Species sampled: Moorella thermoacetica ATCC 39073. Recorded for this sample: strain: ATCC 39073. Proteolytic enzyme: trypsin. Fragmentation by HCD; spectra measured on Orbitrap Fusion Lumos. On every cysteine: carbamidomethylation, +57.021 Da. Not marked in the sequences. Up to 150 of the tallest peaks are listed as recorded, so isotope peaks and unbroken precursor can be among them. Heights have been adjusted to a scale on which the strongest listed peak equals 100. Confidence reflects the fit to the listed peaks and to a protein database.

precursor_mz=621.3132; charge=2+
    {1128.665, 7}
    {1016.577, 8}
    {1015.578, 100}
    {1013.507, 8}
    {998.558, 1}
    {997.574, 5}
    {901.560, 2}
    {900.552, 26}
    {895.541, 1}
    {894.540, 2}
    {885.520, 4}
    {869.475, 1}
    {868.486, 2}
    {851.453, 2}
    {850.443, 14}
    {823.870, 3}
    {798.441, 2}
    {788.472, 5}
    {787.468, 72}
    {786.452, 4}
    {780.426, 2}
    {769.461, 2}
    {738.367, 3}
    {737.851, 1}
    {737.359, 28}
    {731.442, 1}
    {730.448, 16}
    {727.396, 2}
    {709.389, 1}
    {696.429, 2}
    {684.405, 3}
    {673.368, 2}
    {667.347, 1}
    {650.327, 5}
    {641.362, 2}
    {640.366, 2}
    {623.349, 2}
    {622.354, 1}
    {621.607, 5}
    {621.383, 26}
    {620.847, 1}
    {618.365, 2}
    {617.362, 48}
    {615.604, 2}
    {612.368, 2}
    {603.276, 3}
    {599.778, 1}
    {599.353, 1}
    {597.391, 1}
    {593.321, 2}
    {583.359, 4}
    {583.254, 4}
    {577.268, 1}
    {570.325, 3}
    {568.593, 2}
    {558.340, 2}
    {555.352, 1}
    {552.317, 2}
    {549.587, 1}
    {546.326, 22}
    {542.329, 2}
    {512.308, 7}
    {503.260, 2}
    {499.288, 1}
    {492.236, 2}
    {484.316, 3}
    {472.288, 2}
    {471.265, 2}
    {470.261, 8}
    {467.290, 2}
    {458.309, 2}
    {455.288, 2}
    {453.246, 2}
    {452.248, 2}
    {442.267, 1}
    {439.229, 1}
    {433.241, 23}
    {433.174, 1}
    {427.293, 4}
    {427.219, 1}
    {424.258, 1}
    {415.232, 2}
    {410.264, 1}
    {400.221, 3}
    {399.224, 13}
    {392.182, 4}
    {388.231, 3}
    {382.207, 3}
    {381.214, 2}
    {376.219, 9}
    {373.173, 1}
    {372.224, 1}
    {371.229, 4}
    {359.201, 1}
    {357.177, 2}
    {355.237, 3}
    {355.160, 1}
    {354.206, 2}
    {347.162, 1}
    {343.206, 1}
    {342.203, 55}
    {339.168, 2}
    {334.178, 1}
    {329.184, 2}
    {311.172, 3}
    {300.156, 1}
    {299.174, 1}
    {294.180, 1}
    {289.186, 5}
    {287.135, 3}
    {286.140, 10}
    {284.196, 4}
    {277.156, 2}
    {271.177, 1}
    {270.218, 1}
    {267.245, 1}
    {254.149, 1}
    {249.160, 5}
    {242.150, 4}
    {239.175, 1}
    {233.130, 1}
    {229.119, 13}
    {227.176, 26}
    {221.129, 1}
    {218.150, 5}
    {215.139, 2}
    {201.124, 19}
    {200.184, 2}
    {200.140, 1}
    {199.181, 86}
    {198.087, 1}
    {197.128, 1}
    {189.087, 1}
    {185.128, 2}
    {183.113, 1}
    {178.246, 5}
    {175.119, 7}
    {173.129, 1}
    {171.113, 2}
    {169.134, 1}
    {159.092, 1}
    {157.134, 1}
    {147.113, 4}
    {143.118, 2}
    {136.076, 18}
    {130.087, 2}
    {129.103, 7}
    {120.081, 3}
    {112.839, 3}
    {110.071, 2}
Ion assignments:
y1 175.119
y3 388.231
y4 503.260
y5 650.327
y6 737.359
y7 850.443
y8 1013.507
b2 229.119
b3 392.182
a2 201.124
F immonium 120.081
Y immonium 136.076
y6 isotope 738.367
y7 isotope 851.453
Assignment: DLYISFDNVR
Confidence: 0.90
Modified residues: none
Calculated mass: 1240.6088 Da
Matched intensity: 14%
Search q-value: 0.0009
Protein's organism: Moorella thermoacetica
Measured neutral mass: 1240.612 Da
Cleavage: one end was not made by the enzyme
Order not shown by the fragments: D1-L2, N8-V9